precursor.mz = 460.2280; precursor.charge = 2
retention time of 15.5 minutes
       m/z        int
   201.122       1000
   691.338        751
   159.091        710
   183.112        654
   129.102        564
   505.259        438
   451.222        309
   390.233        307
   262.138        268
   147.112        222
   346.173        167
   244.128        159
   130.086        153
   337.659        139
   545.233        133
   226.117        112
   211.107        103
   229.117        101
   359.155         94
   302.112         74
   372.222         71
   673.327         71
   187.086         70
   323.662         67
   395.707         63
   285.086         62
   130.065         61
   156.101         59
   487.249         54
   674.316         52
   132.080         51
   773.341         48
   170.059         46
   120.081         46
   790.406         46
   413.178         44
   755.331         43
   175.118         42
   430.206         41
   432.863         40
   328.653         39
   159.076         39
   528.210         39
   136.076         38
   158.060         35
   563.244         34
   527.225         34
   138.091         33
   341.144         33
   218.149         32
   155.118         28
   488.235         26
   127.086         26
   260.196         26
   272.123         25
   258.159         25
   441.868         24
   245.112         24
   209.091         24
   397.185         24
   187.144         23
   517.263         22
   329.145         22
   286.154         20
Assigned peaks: y1 +K = 147.11, y2 +D = 262.14, y3 +K = 390.23, y4 +D = 505.26, y5 +W = 691.34, y5++ = 346.17, y6 +V = 790.41, y6++ = 395.71, b2 +EV = 229.12, b6 = 773.34, y1-H2O = 129.10, y1-NH3 = 130.09, y2-H2O = 244.13, y2-NH3 = 245.11, y3-H2O = 372.22, y4-H2O = 487.25, y4-NH3 = 488.24, y5-H2O = 673.33, y5-NH3 = 674.32, y5-NH3++ = 337.66, b2-H2O = 211.11, b3-H2O = 397.19, b6-H2O = 755.33, a2 = 201.12, p-H2O++ = 451.22, VW-CO internal = 258.16, VW internal = 286.15, WD internal = 302.11, DKD internal = 359.16, WDK internal = 430.21, WDKD internal = 545.23, W immonium = 159.09
Top candidate: EVWDKDK [very strong, 99%]
Modifications: none | Formula: C41H62N10O14 | Calculated mass: 918.4447 Da | Mass error: -3.5 ppm | Matched intensity: 77% | Protein match: Nebulin (Neb, A0A571BF58) | Position in protein: 4664-4670 | Precursor neutral mass: 918.441 Da | Residues whose order the peaks leave open: none

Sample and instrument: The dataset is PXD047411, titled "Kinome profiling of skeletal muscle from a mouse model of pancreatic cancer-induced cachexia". The sample derives from Mus musculus. Conditions of this sample: strain: C57BL/6J; material: quadriceps muscle; extract: multiplexed kinase inhibitor bead enrichment. Proteolysis was carried out with trypsin. MS2 spectra: HCD, acquired on Q Exactive HF.